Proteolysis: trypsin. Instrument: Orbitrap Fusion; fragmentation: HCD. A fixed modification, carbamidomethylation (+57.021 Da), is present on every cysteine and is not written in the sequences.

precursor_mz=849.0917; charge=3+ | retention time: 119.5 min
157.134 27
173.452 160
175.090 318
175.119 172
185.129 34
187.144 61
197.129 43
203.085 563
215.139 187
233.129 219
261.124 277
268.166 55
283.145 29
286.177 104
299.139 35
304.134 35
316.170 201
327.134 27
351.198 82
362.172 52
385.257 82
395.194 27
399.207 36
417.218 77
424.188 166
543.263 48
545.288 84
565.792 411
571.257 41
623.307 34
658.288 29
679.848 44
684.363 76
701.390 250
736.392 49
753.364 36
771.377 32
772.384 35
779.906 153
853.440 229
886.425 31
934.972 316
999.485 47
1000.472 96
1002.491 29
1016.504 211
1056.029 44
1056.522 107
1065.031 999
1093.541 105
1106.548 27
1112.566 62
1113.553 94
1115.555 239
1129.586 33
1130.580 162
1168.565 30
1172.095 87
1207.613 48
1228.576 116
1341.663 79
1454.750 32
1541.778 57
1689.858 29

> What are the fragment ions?
- y1 +R, 175.119
- y3 +PI, 385.257
- y4 +C, 545.288
- y5 +R, 701.390
- y5²⁺, 351.198
- y9, 1130.580
- y9²⁺, 565.792
- y10²⁺ +D, 623.307
- y11²⁺ +I, 679.848
- y12²⁺ +L, 736.392
- y13²⁺ +S, 779.906
- y14²⁺ +F, 853.440
- y15²⁺ +Y, 934.972
- y16²⁺ +Y, 1016.504
- y17²⁺ +P, 1065.031
- y18²⁺ +T, 1115.555
- y19²⁺ +I, 1172.095
- y20²⁺ +A, 1207.613
- b2 +MA, 203.085
- b3 +I, 316.170
- b4 +T, 417.218
- y5-NH3, 684.363
- y7-NH3, 886.425
- y8-H2O, 999.485
- y8-NH3, 1000.472
- y9-H2O, 1112.566
- y9-NH3, 1113.553
- y10-NH3, 1228.576
- y11-NH3, 1341.663
- y12-NH3, 1454.750
- y13-NH3, 1541.778
- y17-H2O²⁺, 1056.029
- y17-NH3²⁺, 1056.522
- y18-H2O²⁺, 1106.548
- b4-H2O, 399.207
- a2, 175.090
- internal AI-CO, 157.134
- internal AI, 185.129
- internal IT-CO, 187.144
- internal IT-H2O, 197.129
- internal IT, 215.139
- internal PY-CO, 233.129
- internal PY, 261.124
- internal AIT-H2O, 268.166
- internal AIT, 286.177
- internal YY-CO, 299.139
- internal YY, 327.134
- internal TPY, 362.172
- internal PYY, 424.188
- internal PYYF, 571.257
- internal PYYFS, 658.288
- internal PYYFSL, 771.377

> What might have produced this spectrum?
- MAITPYYFSLIDLNSDRCPIR (prob. 99%)